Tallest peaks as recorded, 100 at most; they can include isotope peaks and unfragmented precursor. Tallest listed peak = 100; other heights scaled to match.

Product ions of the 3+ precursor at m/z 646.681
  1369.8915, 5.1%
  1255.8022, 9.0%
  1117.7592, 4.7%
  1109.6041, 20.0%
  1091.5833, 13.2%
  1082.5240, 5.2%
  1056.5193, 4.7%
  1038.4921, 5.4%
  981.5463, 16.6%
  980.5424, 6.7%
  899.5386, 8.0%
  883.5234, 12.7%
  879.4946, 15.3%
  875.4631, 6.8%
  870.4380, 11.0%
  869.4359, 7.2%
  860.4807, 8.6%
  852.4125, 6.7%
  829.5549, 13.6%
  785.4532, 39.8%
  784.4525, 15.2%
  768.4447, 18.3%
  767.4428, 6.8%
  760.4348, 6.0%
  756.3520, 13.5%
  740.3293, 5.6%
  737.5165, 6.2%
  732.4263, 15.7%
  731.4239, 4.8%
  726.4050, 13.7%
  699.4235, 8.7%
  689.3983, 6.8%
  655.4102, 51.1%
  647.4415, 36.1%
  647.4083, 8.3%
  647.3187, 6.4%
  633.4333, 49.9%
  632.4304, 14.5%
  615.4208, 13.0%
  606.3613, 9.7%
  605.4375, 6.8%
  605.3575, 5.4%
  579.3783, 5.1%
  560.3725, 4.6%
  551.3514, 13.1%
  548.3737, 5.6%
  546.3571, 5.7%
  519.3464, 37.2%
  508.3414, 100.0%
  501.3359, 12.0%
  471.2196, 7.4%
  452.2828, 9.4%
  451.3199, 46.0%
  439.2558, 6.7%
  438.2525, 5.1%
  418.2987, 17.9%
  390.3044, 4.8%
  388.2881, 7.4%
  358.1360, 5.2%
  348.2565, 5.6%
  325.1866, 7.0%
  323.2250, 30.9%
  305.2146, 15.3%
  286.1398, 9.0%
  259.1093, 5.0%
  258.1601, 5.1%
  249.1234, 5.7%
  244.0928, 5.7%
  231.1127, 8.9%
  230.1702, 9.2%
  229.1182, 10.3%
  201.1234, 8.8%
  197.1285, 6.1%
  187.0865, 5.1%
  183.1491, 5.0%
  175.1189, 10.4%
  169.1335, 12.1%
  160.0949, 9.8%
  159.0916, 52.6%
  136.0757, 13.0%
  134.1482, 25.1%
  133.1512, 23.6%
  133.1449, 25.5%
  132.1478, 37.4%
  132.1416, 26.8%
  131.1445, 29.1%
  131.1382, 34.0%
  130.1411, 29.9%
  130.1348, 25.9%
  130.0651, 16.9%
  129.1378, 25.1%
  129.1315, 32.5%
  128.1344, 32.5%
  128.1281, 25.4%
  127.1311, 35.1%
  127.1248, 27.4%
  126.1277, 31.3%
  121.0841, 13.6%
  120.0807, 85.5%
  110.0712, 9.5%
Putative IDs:
- LDGIDQNLWVEFGK[TMTpro] | 99%
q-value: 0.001
Observed mass: 1937.021 Da
Order taken from the database: L1-D2, I4-N7
Assigned peaks:
- y(2), 508.34
- immonium F, 120.08
- immonium W, 159.09
- y(3), 655.41
- y(1), 451.32
- tag reporter, 132.15
- tag reporter, 127.13
- tag reporter, 131.14
- tag reporter, 129.13
- tag reporter, 128.13
- tag reporter, 126.13
- tag reporter, 130.14
- tag reporter, 131.14
- tag reporter, 127.12
- tag reporter, 132.14
- tag reporter, 130.13
- tag reporter, 133.14
- tag reporter, 128.13
- tag reporter, 134.15
- tag reporter, 129.14
- tag reporter, 133.15
- intact tag, 305.21
- y(4), 784.45
- immonium F 13C, 121.08
- b(7), 756.35
- y(5), 883.52
- b(2), 229.12
- immonium W 13C, 160.09
- b(3), 286.14
- a(2), 201.12
- int(IDQN), 471.22
- b(8), 869.44
- b(8)-NH3, 852.41
- b(9)-NH3, 1038.49
- int(DQN), 358.14

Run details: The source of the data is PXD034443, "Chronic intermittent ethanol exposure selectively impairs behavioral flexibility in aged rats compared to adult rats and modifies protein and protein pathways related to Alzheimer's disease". The sample was taken from Rattus norvegicus. Experimental condition: material: hippocampus; time: young adult (8 weeks old at start); tmt mix: ethanol gavage and water gavage rats; fraction: 21. Digestion was done with trypsin. The mass spectrometer was Q Exactive HF.